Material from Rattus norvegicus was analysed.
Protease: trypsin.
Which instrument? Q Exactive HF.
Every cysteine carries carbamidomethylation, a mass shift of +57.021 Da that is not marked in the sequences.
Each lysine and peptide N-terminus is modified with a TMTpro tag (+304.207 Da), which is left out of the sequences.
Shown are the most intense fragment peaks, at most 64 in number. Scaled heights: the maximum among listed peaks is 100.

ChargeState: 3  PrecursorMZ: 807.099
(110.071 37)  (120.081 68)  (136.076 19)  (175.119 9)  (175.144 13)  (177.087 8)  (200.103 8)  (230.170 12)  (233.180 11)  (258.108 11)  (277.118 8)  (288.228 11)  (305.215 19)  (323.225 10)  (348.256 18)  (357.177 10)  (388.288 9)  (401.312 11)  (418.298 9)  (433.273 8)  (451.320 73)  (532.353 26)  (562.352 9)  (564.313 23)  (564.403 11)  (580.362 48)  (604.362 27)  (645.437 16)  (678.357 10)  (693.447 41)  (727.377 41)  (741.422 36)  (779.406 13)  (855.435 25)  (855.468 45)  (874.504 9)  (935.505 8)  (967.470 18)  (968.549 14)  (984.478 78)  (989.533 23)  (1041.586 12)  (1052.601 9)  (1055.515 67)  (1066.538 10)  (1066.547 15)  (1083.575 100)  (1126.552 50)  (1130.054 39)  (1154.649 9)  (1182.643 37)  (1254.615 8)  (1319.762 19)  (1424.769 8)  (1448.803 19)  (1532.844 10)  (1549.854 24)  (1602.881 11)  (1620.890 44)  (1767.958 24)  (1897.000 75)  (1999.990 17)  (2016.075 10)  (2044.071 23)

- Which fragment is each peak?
  451.320 [y1], 580.362 [y2], 693.447 [y3], 1052.601 [y6], 433.273 [b1], 564.313 [b2], 727.377 [b3], 855.435 [b4], 984.478 [b5], 1055.515 [b6], 1126.552 [b7], 1254.615 [b8], 562.352 [y2-H2O], 357.177 [internal-QLD], 136.076 [Y immonium], 305.215 [cleaved tag]

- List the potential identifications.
  QMYQEAAQLDMLLEK (firm, 99%)

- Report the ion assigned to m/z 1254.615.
  m/z: 1254.615 | Ion: b8 | Description: the first 8 residues (QMYQEAAQ), charge 1+

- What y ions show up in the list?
  y1, y2, y3 and y6.

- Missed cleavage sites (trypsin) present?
  No missed cleavages.